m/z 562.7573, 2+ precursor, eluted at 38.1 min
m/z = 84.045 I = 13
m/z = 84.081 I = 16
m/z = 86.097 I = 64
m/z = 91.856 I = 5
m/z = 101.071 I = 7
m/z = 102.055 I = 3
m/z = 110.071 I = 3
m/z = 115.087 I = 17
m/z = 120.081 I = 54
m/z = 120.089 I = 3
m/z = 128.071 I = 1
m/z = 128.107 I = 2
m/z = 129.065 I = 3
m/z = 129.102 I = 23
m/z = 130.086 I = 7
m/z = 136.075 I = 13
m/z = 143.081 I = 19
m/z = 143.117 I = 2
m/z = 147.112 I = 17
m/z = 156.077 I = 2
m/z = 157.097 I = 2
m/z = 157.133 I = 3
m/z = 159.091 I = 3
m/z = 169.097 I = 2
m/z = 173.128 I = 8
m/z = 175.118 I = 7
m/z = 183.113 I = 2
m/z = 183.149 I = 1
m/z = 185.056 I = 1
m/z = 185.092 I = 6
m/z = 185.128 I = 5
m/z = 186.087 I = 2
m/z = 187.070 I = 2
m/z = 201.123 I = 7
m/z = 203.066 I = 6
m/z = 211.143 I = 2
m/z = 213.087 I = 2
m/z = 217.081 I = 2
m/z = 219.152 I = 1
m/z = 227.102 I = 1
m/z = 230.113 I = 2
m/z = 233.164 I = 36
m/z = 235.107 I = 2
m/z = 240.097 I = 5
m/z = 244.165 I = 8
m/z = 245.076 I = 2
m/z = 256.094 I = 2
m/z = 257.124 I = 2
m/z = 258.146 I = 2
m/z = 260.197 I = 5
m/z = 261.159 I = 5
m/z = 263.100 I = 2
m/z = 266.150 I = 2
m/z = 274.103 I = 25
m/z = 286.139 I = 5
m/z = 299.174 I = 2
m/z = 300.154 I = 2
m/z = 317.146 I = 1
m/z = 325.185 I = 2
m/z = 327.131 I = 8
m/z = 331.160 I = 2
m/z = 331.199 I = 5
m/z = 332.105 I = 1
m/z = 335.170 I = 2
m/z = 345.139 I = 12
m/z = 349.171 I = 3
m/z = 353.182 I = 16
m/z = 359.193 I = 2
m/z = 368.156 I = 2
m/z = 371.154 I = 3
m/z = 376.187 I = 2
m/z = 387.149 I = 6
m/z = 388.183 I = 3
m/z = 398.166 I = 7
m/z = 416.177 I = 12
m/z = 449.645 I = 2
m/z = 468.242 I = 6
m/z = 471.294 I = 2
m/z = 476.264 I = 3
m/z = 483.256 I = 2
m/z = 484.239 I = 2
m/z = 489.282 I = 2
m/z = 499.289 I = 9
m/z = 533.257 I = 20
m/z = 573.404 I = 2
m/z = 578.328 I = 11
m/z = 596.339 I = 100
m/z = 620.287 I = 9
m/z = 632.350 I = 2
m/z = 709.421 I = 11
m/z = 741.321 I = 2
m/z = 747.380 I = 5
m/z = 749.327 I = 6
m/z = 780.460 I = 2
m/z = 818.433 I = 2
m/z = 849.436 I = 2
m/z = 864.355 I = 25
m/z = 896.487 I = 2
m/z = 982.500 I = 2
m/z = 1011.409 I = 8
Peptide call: LFDESPSSDK
Probability correct: 0.99
Molecular formula: C48H73N11O20
Precursor mass error: -2.9 ppm
Share of listed intensity explained: 40%
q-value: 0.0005
Species: Saccharomyces cerevisiae
Residues the ladder does not order: L1-F2, P6-S7, S8-D9
Marked peaks: y1 (147.112) | y3 (349.171) | y5 (533.257) | y6 (620.287) | y7 (749.327) | y8 (864.355) | b2 (261.159) | b3 (376.187) | y1-H2O (129.102) | y1-NH3 (130.086) | y3-H2O (331.160) | a2 (233.164) | int(PSSD) (387.149) | immonium E-H2O (84.045) | immonium K-NH3 (84.081) | immonium L/I (86.097) | immonium E (102.055) | immonium F (120.081)

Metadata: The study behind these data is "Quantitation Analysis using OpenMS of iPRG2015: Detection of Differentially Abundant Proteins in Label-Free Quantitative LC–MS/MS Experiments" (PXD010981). In terms of species, the sample is from Saccharomyces cerevisiae. Conditions of this sample: strain: S288c (ATCC 204508); material: tryptic digest of whole cells with spiked-in protein digests; spike-in mixture: sample 1. Proteolysis: trypsin. Run on Q Exactive, fragmented with HCD.